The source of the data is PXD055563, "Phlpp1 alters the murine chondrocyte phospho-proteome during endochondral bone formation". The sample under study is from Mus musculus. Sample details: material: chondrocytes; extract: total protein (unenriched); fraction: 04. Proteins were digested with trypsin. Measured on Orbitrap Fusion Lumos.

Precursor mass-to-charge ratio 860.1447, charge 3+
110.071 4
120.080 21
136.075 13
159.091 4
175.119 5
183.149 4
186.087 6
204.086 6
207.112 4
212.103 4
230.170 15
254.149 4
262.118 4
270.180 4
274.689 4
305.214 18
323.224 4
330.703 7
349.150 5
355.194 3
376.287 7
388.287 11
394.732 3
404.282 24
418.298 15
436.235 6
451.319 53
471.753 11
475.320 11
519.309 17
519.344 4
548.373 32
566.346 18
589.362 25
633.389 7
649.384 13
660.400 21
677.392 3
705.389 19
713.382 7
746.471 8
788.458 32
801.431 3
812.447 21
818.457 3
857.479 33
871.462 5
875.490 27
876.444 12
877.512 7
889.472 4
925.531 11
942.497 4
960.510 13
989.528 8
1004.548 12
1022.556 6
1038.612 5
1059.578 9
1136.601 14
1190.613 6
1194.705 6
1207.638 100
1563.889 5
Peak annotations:
451.319  y1+
566.346  y2+
713.382  y3+
876.444  y4+
989.528  y5+
404.282  b1+
475.320  b2+
589.362  b3+
660.400  b4+
788.458  b5+
875.490  b6+
1022.556  b7+
1136.601  b8+
1207.638  b9+
649.384  y3-CH4SO+
812.447  y4-CH4SO+
925.531  y5-CH4SO+
1038.612  y6-CH4SO+
1194.705  y8-CH4SO+
677.392  y9-H2O++
857.479  b6-H2O+
1004.548  b7-H2O+
1190.613  b9-NH3+
376.287  a1+
186.087  int. AN
262.118  int. FN
270.180  int. IGV
349.150  int. SFN
120.080  imm. F
136.075  imm. Y
305.214  tag ion
Candidate: [TMTpro]-VANAQSFNAIGVLIYM[Oxidation]DK[TMTpro]
Match confidence: 99%
Other possibilities: none
Mods: a TMTpro tag on the N-terminus, oxidation on M16 and a TMTpro tag on K18
Calculated monoisotopic mass: 2577.4122 Da
Intensity explained: 68%
Cleavages seen: 14 of 17
Protein: Transferrin receptor protein 1 (Tfrc, Q62351)
Position in protein: 270-287
Protein's organism: Mus musculus
Observed mass: 2577.412 Da
Order not shown by the fragments: I10-L13